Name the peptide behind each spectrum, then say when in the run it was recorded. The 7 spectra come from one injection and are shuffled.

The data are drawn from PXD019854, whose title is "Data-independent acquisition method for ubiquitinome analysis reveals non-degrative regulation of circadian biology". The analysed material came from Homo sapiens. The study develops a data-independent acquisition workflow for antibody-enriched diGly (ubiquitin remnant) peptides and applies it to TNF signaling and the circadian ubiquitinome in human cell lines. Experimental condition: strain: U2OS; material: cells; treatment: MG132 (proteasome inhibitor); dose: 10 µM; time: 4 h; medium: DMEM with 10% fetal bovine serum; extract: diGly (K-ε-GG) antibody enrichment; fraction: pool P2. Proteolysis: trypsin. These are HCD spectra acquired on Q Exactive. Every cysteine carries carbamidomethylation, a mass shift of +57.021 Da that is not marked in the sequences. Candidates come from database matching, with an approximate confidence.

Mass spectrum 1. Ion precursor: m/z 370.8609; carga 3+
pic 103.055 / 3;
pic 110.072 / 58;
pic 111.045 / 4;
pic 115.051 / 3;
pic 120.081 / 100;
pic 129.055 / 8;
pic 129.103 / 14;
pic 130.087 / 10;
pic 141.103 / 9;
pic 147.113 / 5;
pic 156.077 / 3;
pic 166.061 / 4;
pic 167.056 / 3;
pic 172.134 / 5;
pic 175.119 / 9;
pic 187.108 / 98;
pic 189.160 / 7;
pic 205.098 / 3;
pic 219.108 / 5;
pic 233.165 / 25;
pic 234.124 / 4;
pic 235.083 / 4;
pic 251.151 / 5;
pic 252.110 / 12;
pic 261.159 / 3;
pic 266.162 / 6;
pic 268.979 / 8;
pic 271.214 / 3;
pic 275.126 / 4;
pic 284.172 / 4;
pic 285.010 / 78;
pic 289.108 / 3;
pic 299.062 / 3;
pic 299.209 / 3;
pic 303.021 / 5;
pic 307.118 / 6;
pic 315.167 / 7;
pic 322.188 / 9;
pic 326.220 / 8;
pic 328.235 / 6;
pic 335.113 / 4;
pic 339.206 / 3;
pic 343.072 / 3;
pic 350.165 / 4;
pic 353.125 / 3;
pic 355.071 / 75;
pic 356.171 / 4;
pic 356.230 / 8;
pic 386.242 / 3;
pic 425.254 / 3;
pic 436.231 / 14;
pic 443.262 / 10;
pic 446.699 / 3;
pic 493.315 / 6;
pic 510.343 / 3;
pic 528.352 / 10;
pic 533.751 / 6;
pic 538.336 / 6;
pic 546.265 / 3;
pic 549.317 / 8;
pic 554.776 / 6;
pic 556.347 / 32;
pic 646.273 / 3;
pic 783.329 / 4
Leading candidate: FGDK(gg)LNFR
Estimated probability: 0.95
Fragment assignments: Imm-F at 120.08, y3 at 436.23, y2 at 322.19, y1 at 175.12, y4 at 549.32, b2 at 205.10
RT (min): 45.0

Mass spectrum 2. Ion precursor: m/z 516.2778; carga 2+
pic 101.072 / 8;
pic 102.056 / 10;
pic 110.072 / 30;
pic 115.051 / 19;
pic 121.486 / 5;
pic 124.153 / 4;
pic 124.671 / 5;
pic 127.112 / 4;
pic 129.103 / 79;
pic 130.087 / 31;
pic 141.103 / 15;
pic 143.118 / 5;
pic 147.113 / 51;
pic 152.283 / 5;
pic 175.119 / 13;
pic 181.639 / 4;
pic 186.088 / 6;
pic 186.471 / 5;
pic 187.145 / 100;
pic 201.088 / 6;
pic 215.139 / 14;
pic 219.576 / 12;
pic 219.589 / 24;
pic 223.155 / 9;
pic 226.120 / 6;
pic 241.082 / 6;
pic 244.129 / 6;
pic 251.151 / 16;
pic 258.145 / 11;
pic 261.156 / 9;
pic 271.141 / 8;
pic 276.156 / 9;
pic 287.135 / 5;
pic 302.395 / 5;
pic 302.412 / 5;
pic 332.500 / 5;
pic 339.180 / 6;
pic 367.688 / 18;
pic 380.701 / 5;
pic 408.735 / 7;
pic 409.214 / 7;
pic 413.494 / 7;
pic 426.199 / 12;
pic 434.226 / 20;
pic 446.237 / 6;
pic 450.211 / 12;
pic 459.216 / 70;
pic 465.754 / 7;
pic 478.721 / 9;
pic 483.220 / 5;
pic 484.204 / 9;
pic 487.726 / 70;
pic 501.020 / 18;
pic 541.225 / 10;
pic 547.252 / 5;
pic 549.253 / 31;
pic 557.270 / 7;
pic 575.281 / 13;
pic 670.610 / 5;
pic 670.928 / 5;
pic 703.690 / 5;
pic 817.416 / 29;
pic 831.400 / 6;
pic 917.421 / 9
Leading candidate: TLK(gg)ENANK
Estimated probability: 0.99
Fragment assignments: a2 at 187.15, y1-H2O at 129.10, y1 at 147.11, y1-NH3 at 130.09, y6 at 817.42, b2 at 215.14, y5 at 575.28, Imm-E at 102.06, y2 at 261.16, y7^2+ at 465.75, y5-H2O at 557.27, y6^2+ at 409.21, y2-NH3 at 244.13, y4 at 446.24
RT (min): 10.4

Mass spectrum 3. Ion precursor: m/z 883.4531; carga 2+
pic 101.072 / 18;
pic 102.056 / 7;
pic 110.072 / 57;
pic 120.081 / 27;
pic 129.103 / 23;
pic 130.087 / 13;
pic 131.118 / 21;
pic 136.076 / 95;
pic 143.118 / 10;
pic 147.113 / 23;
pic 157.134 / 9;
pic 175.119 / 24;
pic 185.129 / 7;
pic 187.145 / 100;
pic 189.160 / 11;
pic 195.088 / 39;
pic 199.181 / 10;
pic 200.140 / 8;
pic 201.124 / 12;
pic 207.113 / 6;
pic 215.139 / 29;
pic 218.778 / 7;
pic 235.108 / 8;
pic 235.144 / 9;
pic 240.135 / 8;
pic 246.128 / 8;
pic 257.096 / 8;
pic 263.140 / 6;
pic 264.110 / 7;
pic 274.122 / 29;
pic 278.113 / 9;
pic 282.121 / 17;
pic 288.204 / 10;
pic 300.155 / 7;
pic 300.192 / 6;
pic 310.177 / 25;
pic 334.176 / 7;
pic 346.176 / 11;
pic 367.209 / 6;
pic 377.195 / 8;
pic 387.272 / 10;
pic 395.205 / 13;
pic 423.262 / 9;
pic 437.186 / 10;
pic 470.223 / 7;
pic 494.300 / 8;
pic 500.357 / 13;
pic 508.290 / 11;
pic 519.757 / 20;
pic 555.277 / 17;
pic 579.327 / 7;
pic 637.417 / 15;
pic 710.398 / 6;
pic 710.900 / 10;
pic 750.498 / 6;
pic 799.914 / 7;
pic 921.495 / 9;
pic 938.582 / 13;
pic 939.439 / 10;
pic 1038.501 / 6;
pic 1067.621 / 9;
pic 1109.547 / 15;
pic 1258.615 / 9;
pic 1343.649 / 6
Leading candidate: HGSILACAEVAYALYK
Estimated probability: 0.99
Fragment assignments: Imm-Y at 136.08, Imm-H at 110.07, b2 at 195.09, y2 at 310.18, y1-H2O at 129.10, y1 at 147.11, b10^2+ at 519.76, b3 at 282.12, b11^2+ at 555.28, b11 at 1109.55, y1-NH3 at 130.09, b4 at 395.21, internal SI at 201.12, b5 at 508.29, b9 at 939.44, internal LA-CO at 157.13, y3 at 423.26, y11 at 1258.62, y4 at 494.30, b4-H2O at 377.20, internal AY at 235.11, Imm-E at 102.06, b9^2+ at 470.22, internal LA at 185.13, b3-H2O at 264.11, b6 at 579.33, internal AEV at 300.16, internal VAY at 334.18, a4 at 367.21, b13 at 1343.65, b10 at 1038.50, internal AY-CO at 207.11
RT (min): 78.4

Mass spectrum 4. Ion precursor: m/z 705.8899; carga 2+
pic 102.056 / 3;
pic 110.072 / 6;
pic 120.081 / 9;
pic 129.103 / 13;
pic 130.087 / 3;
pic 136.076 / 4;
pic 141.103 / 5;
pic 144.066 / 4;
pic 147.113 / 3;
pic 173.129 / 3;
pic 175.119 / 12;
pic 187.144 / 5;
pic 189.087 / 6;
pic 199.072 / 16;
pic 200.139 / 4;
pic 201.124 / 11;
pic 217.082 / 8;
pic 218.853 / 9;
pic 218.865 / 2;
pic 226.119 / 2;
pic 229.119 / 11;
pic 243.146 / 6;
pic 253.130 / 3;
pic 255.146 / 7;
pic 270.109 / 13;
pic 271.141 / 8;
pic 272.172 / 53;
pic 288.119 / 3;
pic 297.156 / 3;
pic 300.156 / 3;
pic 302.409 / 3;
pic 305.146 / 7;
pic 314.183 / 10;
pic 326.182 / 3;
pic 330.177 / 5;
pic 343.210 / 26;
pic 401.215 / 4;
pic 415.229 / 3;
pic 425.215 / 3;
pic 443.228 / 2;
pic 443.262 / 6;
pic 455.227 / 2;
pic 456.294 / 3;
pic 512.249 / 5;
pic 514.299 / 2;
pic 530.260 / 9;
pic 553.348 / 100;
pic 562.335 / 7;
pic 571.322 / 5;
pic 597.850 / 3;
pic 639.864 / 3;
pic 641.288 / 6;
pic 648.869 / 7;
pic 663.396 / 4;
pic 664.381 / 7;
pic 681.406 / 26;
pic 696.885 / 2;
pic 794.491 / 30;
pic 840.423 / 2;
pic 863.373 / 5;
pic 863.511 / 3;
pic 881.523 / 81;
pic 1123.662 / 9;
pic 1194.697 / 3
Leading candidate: DTAK(gg)SLQPLAPR
Estimated probability: 0.99
Fragment assignments: y5 at 553.35, y8 at 881.52, y2 at 272.17, y7 at 794.49, y3 at 343.21, y6 at 681.41, b2-H2O at 199.07, b3-H2O at 270.11, y1 at 175.12, internal SL at 201.12, internal AK(gg) at 314.18, y9 at 1123.66, b4 at 530.26, b2 at 217.08, y2-NH3 at 255.15, y9^2+ at 562.34, y6-NH3 at 664.38, internal K(gg)SL at 443.26, a2 at 189.09, b4-H2O at 512.25, internal K(gg)SLQ at 571.32, internal K(gg)S at 330.18, internal AK(gg)S at 401.22, y11-NH3^2+ at 639.86, y10^2+ at 597.85, internal SL-CO at 173.13, y3-NH3 at 326.18, y4 at 456.29, y10 at 1194.70, internal TAK(gg) at 415.23, b3 at 288.12, y8-H2O at 863.51, precursor-H2O^2+ at 696.89, internal QP at 226.12, b7-H2O at 840.42, internal AK(gg)SL at 514.30
RT (min): 43.2

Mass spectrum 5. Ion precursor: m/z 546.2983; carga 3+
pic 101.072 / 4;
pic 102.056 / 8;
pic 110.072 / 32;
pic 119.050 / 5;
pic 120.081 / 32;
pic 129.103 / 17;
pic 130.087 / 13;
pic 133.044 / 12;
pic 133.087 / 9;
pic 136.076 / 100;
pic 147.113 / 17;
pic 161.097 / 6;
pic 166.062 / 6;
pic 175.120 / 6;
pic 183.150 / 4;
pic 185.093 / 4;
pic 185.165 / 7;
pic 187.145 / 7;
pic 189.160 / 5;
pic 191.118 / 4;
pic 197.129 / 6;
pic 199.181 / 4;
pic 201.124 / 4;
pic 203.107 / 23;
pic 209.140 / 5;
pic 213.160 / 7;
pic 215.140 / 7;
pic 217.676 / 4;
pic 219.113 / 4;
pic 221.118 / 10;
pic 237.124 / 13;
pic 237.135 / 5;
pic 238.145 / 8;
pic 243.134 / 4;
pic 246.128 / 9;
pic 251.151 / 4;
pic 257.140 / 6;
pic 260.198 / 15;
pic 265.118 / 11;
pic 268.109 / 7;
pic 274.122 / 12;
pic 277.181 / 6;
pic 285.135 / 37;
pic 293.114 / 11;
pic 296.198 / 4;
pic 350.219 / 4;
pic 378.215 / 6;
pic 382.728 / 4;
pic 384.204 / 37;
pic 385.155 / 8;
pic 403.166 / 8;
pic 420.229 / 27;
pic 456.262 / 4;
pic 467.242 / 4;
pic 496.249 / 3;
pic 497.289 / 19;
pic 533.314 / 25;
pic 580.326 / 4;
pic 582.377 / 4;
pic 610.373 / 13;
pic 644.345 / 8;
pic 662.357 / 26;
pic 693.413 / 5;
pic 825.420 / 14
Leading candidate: FHVLLTTYEICLK
Estimated probability: 0.99
Fragment assignments: Imm-Y at 136.08, b2 at 285.14, b3 at 384.20, Imm-H at 110.07, Imm-F at 120.08, y3 at 420.23, y5 at 662.36, y4 at 533.31, b4 at 497.29, y1 at 147.11, y1-H2O at 129.10, y2 at 260.20, y6 at 825.42, b5 at 610.37, y1-NH3 at 130.09, internal TY-CO at 237.12, internal IC at 274.12, Imm-C(cam) at 133.04, internal TY at 265.12, internal YE at 293.11, internal IC-CO at 246.13, internal EIC-H2O at 385.16, y5-H2O at 644.35, Imm-E at 102.06, internal EIC at 403.17, internal VL at 213.16, internal LT-CO at 187.15, internal LT at 215.14, internal VL-CO at 185.17, a2 at 257.14, internal LT-H2O at 197.13, b6-H2O at 693.41, internal HV at 237.14, internal HV-CO at 209.14, a5 at 582.38, internal HVL at 350.22, internal EI at 243.13
RT (min): 82.3

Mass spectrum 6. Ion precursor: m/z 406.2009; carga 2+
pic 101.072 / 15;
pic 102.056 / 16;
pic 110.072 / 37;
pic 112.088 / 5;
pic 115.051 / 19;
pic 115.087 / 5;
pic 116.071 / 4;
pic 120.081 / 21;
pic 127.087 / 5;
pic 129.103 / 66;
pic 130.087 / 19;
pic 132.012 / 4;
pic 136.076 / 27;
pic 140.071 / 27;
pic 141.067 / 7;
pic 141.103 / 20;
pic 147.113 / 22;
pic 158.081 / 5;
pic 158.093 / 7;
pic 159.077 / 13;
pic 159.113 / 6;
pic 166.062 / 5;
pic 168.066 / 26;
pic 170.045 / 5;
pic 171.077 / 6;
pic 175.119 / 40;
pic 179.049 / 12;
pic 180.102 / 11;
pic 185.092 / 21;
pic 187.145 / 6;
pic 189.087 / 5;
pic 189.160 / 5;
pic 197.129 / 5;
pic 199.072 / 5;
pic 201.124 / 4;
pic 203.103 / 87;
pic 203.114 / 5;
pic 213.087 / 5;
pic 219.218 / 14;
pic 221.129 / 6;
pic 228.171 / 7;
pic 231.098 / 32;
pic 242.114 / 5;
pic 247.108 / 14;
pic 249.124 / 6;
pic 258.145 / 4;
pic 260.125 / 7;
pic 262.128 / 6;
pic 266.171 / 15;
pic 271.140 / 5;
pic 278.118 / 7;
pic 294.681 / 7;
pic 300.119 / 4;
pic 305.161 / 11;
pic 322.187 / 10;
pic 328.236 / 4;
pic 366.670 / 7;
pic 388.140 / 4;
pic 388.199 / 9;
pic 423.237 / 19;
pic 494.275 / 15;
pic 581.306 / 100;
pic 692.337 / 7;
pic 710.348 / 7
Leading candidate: TESATFR
Estimated probability: 0.99
Fragment assignments: y5 at 581.31, a2 at 203.10, y1 at 175.12, b2 at 231.10, Imm-F at 120.08, y3 at 423.24, Imm-E at 102.06, y4 at 494.28, y2-NH3 at 305.16, y2 at 322.19, y6-H2O at 692.34, y1-NH3 at 158.09, y6 at 710.35, internal SAT at 260.13, b2-H2O at 213.09, internal SAT-H2O at 242.11, Imm-R-NH3 at 112.09, b3-H2O at 300.12
RT (min): 17.5

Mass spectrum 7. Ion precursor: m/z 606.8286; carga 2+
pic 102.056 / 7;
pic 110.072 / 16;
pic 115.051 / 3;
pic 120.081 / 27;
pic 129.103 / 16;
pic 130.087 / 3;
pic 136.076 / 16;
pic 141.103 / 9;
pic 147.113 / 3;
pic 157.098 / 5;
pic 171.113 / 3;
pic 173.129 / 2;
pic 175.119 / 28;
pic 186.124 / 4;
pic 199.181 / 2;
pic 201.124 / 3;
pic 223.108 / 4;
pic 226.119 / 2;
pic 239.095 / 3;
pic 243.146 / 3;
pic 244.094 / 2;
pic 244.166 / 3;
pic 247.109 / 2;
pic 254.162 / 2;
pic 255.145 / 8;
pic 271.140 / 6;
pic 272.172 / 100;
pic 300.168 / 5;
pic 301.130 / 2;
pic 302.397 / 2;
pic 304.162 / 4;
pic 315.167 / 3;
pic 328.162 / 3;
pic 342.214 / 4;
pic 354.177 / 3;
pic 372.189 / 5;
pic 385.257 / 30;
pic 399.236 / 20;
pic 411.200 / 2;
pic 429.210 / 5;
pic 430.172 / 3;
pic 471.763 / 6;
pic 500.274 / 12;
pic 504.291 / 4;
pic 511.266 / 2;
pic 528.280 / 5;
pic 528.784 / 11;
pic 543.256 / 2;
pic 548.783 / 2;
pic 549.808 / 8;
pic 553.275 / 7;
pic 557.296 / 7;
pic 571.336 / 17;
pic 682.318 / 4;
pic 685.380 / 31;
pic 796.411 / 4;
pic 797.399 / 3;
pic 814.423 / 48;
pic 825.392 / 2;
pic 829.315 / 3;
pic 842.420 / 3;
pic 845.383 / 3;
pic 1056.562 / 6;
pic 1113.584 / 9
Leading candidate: VGK(gg)ENWLPR
Estimated probability: 0.99
Fragment assignments: y2 at 272.17, y6 at 814.42, y5 at 685.38, y3 at 385.26, y1 at 175.12, b3 at 399.24, y4 at 571.34, a2 at 129.10, y7^2+ at 528.78, y8 at 1113.58, y2-NH3 at 255.15, Imm-E at 102.06, y8^2+ at 557.30, y7 at 1056.56, internal GK(gg)E at 429.21, internal GK(gg) at 300.17, b2 at 157.10, internal K(gg)E at 372.19, b4 at 528.28, y6-H2O at 796.41, y6-NH3 at 797.40, internal ENW at 430.17, internal K(gg)E-H2O at 354.18, internal NWLP at 511.27, internal GK(gg)E-H2O at 411.20, y8-NH3^2+ at 548.78, y2-H2O at 254.16, internal EN at 244.09, internal NW at 301.13, internal GK(gg)EN at 543.26
RT (min): 42.7